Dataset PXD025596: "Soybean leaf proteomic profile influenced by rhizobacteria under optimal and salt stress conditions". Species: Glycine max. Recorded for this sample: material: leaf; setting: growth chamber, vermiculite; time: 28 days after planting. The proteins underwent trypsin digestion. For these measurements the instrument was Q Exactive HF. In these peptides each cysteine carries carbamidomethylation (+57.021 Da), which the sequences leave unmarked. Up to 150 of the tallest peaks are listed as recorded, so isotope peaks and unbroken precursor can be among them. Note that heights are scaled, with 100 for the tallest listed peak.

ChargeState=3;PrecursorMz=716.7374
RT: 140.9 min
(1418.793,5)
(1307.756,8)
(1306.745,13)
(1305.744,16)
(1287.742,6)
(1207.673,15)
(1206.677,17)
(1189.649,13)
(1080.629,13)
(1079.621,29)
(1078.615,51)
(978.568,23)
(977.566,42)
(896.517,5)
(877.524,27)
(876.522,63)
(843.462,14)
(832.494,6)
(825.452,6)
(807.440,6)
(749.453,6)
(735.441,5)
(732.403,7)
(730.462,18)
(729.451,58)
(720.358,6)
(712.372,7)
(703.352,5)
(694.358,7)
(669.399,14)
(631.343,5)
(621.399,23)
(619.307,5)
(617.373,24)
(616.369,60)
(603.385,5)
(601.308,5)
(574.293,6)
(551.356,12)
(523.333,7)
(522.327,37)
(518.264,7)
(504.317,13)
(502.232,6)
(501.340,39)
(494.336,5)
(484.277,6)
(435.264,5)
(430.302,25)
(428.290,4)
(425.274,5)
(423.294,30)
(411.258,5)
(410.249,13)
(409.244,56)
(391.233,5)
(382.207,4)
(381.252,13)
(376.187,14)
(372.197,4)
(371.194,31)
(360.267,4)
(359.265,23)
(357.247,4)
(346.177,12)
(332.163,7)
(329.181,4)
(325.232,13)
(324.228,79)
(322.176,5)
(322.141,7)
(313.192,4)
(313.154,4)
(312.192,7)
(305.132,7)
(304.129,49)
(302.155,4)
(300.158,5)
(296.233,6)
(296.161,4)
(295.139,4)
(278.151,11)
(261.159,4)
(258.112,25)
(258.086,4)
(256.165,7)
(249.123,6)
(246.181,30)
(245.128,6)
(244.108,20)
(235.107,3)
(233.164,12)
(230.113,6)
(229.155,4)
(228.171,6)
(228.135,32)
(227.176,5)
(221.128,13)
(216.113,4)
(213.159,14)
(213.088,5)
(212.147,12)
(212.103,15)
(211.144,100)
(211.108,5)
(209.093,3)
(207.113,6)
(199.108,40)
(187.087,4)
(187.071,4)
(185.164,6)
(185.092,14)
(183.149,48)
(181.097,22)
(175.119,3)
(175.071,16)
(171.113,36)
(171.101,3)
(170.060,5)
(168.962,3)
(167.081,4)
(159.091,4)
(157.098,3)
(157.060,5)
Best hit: SSFPTPLIVQTTFLDAALVK
Confidence: 99%
Mods: none; Elemental formula: C101H162N22O29; Mass error: +1.2 ppm; Intensity explained: 62%; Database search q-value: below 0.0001; Source protein: Germin-like protein (LOC100800387, I1MSB1); Observed mass: 2147.190 Da; Stretches of unproven order: P4-I8, V19-K20
Peak assignments: b2-H2O 157.060, b2 175.071, y2-H2O 228.171, y2-NH3 229.155, y2 246.181, int AAL 256.165, int PTP-H2O 278.151, int PTP 296.161, int LDA 300.158, b3-H2O 304.129, b3-H2O iso1 305.132, int TPL 312.192, b3 322.141, int PLI 324.228, int PLI iso1 325.232, int VQT 329.181, int SFP 332.163, int FPT 346.177, y3 359.265, y3 iso1 360.267, int LDAA 371.194, int LDAA iso1 372.197, int FLD 376.187, int PTPL 409.244, int PTPL iso1 410.249, int PLIV 423.294, int TPLI 425.274, y4 430.302, y5 501.340, b5-H2O 502.232, int PTPLI 522.327, int PTPLI iso1 523.333, int PLIVQ 551.356, y6 616.369, y6 iso1 617.373, int PTPLIV 621.399, b7-H2O 712.372, y7 729.451, y7 iso1 730.462, b8-H2O 825.452, b8 843.462, y8 876.522, y8 iso1 877.524, y9 977.566, y9 iso1 978.568, y10 1078.615, y10 iso1 1079.621, y10 iso2 1080.629, y11-NH3 1189.649, y11 1206.677, y11 iso1 1207.673, y12-H2O 1287.742, y12 1305.744, y12 iso1 1306.745, y12 iso2 1307.756